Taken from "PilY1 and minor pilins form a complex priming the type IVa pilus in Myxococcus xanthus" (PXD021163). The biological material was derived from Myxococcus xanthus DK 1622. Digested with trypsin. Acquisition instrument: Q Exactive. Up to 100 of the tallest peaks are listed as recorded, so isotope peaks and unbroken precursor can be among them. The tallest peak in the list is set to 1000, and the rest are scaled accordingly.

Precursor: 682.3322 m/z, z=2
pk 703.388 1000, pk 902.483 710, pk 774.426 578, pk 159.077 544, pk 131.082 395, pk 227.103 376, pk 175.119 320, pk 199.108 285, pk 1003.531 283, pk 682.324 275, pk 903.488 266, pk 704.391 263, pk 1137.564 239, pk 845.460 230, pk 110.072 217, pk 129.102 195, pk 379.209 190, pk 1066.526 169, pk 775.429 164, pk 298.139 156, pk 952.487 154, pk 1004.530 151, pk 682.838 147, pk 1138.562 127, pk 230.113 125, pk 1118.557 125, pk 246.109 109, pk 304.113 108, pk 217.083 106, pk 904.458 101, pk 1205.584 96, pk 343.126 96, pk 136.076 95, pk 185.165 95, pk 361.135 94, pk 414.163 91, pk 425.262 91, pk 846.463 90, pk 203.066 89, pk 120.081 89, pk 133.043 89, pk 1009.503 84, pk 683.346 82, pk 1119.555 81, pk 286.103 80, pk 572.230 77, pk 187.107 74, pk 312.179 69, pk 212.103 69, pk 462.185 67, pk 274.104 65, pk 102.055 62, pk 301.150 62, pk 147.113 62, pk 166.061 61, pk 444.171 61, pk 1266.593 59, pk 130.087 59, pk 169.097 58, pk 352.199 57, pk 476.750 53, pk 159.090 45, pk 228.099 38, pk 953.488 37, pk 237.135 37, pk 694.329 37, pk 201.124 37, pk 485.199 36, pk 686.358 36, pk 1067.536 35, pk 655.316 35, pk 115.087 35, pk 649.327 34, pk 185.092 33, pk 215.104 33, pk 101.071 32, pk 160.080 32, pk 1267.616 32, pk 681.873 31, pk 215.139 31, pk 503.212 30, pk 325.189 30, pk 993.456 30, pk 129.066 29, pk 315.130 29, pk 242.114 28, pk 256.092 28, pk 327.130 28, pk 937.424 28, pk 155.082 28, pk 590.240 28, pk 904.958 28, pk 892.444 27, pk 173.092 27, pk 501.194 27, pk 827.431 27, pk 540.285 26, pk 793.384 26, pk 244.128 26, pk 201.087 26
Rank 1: SASDTGAAPNIGFR
Certainty: very high
Could also be: none
PTMs: none
Molecular formula: C57H90N18O21
Theoretical neutral mass: 1362.6528 Da
Precursor error: -2.2 ppm
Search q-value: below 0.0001
Organism: Myxococcus xanthus
Neutral mass: 1362.650 Da
Order not fixed by the main ion series: S1-A2, P9-I11, G12-F13
Ions assigned:
175.119 → y1
379.209 → y3
703.388 → y6
774.426 → y7
845.460 → y8
902.483 → y9
1003.531 → y10
1118.557 → y11
1205.584 → y12
159.077 → b2
246.109 → b3
361.135 → b4
462.185 → b5
590.240 → b7
686.358 → y6-NH3
228.099 → b3-H2O
343.126 → b4-H2O
444.171 → b5-H2O
501.194 → b6-H2O
572.230 → b7-H2O
131.082 → a2
101.071 → int(GA-CO)
129.066 → int(GA)
169.097 → int(AP)
203.066 → int(SD)
212.103 → int(PN)
217.083 → int(DT)
230.113 → int(TGA)
256.092 → int(ASD-H2O)
274.104 → int(ASD)
286.103 → int(SDT-H2O)
301.150 → int(TGAA)
304.113 → int(SDT)
325.189 → int(PNI)
120.081 → Imm-F
160.080 → b2+i
704.391 → y6+i
775.429 → y7+i
846.463 → y8+i
903.488 → y9+i
1004.530 → y10+i
1119.555 → y11+i